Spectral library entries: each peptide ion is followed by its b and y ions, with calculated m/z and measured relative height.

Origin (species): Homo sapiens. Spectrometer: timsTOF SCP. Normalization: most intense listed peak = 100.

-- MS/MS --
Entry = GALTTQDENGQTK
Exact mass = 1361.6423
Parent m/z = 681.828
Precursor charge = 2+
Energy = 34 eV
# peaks
(433.241 93.0) [y4]
(676.326 95.4) [y6]
(791.353 46.5) [y7]
(919.412 100.0) [y8]
(1020.459 43.0) [y9]
(1121.507 27.9) [y10]

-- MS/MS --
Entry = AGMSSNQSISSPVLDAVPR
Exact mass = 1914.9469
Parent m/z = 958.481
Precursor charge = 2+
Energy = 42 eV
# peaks
(272.172 56.6) [y2]
(347.138 51.9) [b4]
(371.240 79.2) [y3]
(442.277 93.4) [y4]
(548.213 21.7) [b6]
(557.304 47.2) [y5]
(670.388 76.4) [y6]
(676.272 33.0) [b7]
(763.304 57.6) [b8]
(769.457 100.0) [y7]
(866.509 60.4) [y8]
(876.388 62.3) [b9]
(953.541 67.9) [y9]
(963.420 66.0) [b10]
(1040.573 69.8) [y10]
(1050.452 45.3) [b11]
(1240.690 8.5) [y12]
(1359.657 62.3) [b14]

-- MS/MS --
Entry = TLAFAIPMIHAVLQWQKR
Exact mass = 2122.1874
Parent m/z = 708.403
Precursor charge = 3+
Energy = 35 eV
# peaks
(583.333 61.2) [y9²⁺]
(753.922 100.0) [y12²⁺]
(753.929 91.3) [b14²⁺]
(858.494 59.2) [y6]
(919.517 62.2) [y15²⁺]
(1165.659 69.9) [y9]

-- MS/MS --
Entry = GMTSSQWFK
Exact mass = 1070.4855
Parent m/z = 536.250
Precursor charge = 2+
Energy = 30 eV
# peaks
(290.117 27.1) [b3]
(294.181 41.5) [y2]
(377.149 14.1) [b4]
(464.181 20.7) [b5]
(480.261 34.1) [y3]
(592.240 22.0) [b6]
(608.319 32.1) [y4]
(695.351 75.5) [y5]
(778.319 24.0) [b7]
(782.383 55.3) [y6]
(883.431 100.0) [y7]

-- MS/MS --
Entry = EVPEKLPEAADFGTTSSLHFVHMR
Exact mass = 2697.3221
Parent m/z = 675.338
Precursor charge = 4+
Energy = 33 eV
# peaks
(229.118 30.4) [b2]
(413.711 48.6) [y6²⁺]
(443.218 34.6) [y3]
(542.287 47.2) [y4]
(557.285 89.3) [y9²⁺]
(590.298 45.8) [b11²⁺]
(607.809 32.7) [y10²⁺]
(658.332 54.2) [y11²⁺]
(686.843 100.0) [y12²⁺]
(689.355 35.5) [y5]
(696.393 30.8) [b6]
(742.867 37.4) [b14²⁺]
(760.377 74.8) [y13²⁺]
(817.891 46.7) [y14²⁺]
(826.414 11.7) [y6]
(853.409 48.1) [y15²⁺]
(880.423 44.4) [b17²⁺]
(953.449 55.6) [y17²⁺]
(993.525 38.8) [b9]
(1001.976 34.1) [y18²⁺]
(1058.518 60.7) [y19²⁺]
(1214.610 15.9) [y10]

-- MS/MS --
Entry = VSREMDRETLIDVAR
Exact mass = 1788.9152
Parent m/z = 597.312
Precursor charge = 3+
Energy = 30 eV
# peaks
(343.209 28.0) [b3]
(345.224 50.0) [y3]
(437.714 54.4) [b7²⁺]
(460.251 61.5) [y4]
(472.251 53.3) [b4]
(536.809 46.1) [y9²⁺]
(573.336 42.3) [y5]
(603.292 31.3) [b5]
(665.843 75.8) [b11²⁺]
(686.420 31.9) [y6]
(718.319 43.4) [b6]
(723.356 100.0) [b12²⁺]
(724.364 34.6) [y12²⁺]
(772.891 61.0) [b13²⁺]
(787.467 35.7) [y7]
(808.409 59.9) [b14²⁺]
(916.510 53.3) [y8]
(1217.594 34.6) [b10]

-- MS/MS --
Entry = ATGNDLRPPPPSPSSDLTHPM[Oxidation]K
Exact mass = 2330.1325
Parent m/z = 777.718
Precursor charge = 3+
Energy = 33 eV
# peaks
(344.156 60.4) [b4]
(364.688 59.1) [b7²⁺]
(371.699 100.0) [y6²⁺]
(391.201 50.6) [y3]
(459.183 53.2) [b5]
(461.741 74.0) [b9²⁺]
(510.267 89.6) [b10²⁺]
(528.260 46.1) [y4]
(564.771 65.6) [y10²⁺]
(572.267 51.3) [b6]
(656.814 81.2) [y12²⁺]
(728.369 53.2) [b7]
(802.393 57.8) [y15²⁺]
(936.985 72.1) [y17²⁺]
(1080.031 37.7) [y20²⁺]
(1128.535 44.8) [y10]
(1203.612 37.0) [b12]
(1312.620 33.1) [y12]

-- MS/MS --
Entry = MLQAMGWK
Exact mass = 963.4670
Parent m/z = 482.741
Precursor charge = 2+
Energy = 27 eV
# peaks
(245.132 61.2) [b2]
(333.192 69.7) [y2]
(373.190 46.1) [b3]
(390.214 55.2) [y3]
(444.228 63.6) [b4]
(521.254 86.1) [y4]
(575.268 44.2) [b5]
(592.291 85.4) [y5]
(720.350 100.0) [y6]
(818.369 15.8) [b7]
(833.434 66.7) [y7]

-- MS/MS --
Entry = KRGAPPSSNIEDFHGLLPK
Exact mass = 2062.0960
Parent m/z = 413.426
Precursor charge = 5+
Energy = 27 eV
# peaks
(244.166 53.1) [y2]
(332.711 82.3) [y6²⁺]
(413.262 8.0) [b4]
(510.315 100.0) [b5]
(664.414 37.2) [y6]
(694.399 47.8) [b7]
(781.432 32.7) [b8]

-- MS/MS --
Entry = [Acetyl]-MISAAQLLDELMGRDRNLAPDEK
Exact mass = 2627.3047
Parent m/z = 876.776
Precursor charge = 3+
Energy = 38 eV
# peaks
(276.155 62.5) [y2]
(287.142 65.0) [b2]
(374.174 88.3) [b3]
(488.235 45.8) [y4]
(516.249 95.8) [b5]
(644.307 47.5) [b6]
(879.926 55.0) [y15²⁺]
(993.010 54.2) [y17²⁺]
(1092.557 100.0) [y19²⁺]